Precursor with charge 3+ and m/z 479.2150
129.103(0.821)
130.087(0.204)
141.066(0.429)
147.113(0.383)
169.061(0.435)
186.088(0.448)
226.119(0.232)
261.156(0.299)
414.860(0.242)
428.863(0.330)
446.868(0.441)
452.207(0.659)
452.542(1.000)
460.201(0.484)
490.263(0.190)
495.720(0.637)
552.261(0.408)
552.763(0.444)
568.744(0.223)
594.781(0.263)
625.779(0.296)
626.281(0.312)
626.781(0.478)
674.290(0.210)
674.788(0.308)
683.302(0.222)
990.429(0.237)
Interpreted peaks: 147.11 [y1], 261.16 [y2], 490.26 [y4], 460.20 [y7^2+], 990.43 [y8], 495.72 [y8^2+], 552.26 [y9^2+], 625.78 [y10^2+], 186.09 [b2], 129.10 [y1-18], 130.09 [y1-17], 674.29 [y11-17^2+], 169.06 [b2-17], 552.76 [y9^2+ 13C], 626.28 [y10^2+ 13C], 626.78 [y10^2+ 13C2], 674.79 [y11-17^2+ 13C]
Possible identities:
  ANM[Oxidation]LAHM[Dioxidation]ETQNK 90%
Elemental formula: C56H94N18O22S2
Calculated mass: 1434.6231 Da
Error: +0.0 ppm
Bond coverage: 7 of 11
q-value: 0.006
Taxon: Escherichia coli
Precursor neutral mass: 1434.623 Da

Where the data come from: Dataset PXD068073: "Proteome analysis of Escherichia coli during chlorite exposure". Species: Escherichia coli. The digest was prepared with trypsin. Spectra were acquired on Orbitrap Astral.